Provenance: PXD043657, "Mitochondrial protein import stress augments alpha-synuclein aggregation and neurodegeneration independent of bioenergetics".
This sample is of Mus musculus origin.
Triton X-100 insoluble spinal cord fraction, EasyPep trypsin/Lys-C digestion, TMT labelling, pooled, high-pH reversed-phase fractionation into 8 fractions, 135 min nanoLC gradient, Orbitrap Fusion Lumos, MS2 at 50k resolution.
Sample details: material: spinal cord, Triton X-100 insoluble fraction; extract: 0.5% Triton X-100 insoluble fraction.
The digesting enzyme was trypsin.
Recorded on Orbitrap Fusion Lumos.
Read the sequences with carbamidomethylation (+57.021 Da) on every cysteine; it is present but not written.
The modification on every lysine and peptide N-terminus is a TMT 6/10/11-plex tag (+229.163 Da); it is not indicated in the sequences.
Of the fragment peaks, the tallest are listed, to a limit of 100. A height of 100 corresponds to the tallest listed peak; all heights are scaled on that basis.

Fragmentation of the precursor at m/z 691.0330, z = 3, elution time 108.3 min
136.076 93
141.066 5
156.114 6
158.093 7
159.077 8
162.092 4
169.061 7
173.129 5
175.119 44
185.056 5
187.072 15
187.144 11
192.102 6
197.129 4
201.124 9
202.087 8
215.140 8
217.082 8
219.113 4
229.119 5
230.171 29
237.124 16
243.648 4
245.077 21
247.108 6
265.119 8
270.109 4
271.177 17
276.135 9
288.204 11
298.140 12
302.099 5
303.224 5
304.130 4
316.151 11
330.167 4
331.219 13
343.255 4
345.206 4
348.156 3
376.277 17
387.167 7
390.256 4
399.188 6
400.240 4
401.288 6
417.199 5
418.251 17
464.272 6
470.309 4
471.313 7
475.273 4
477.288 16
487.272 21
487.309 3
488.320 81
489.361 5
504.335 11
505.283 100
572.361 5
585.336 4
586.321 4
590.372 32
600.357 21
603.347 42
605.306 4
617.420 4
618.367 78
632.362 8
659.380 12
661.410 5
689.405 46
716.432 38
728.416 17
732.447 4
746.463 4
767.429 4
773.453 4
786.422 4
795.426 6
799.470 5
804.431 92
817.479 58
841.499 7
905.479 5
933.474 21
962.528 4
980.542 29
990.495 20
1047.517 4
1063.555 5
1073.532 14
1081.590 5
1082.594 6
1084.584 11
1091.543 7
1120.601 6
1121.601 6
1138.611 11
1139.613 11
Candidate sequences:
1) TSSIADEGTYTLDSILR: secure
Modified residues: only the fixed ones | Calculated monoisotopic mass: 2070.0684 Da | Error: +4.2 ppm | Matched intensity: 84% | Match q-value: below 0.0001 | Protein: Unconventional myosin-Va (Myo5a, Q99104) | Location: 1648-1664 | Species: Mus musculus | Precursor neutral mass: 2070.077 Da
Peak identities:
175.119  y1 +R
288.204  y2 +L
401.288  y3 +I
488.320  y4 +S
603.347  y5 +D
716.432  y6 +L
817.479  y7 +T
980.542  y8 +Y
1081.590  y9 +T
1138.611  y10 +G
331.219  b1 +T
418.251  b2 +S
505.283  b3 +S
618.367  b4 +I
689.405  b5 +A
804.431  b6 +D
933.474  b7 +E
990.495  b8 +G
1091.543  b9 +T
158.093  y1-NH3
271.177  y2-NH3
470.309  y4-H2O
585.336  y5-H2O
586.321  y5-NH3
799.470  y7-H2O
962.528  y8-H2O
1120.601  y10-H2O
400.240  b2-H2O
487.272  b3-H2O
600.357  b4-H2O
786.422  b6-H2O
1073.532  b9-H2O
303.224  a1
390.256  a2
477.288  a3
590.372  a4
661.410  a5
905.479  a7
1063.555  a9
141.066  GT-H2O internal
159.077  GT internal
173.129  SI-CO internal
187.072  AD internal
187.144  TL-CO internal
197.129  TL-H2O internal
201.124  SI internal
215.140  TL internal
217.082  DE-CO internal
229.119  LD internal
237.124  TY-CO internal
245.077  DE internal
247.108  TY-H2O internal
265.119  TY internal
298.140  LDS-H2O internal
302.099  DEG internal
316.151  LDS internal
330.167  TLD internal
417.199  TLDS internal
136.076  imm. Y
230.171  whole tag
1082.594  y9 iso1
1121.601  y10-H2O iso1
1139.613  y10 iso1
Further peaks fit a co-eluting peptide: LQEQLQDLEELQK [z=3] - y1 376.277, b2 471.313, y2 504.335, y3 617.420, b4 728.416, y4 746.463, b5 841.499, b7 1084.584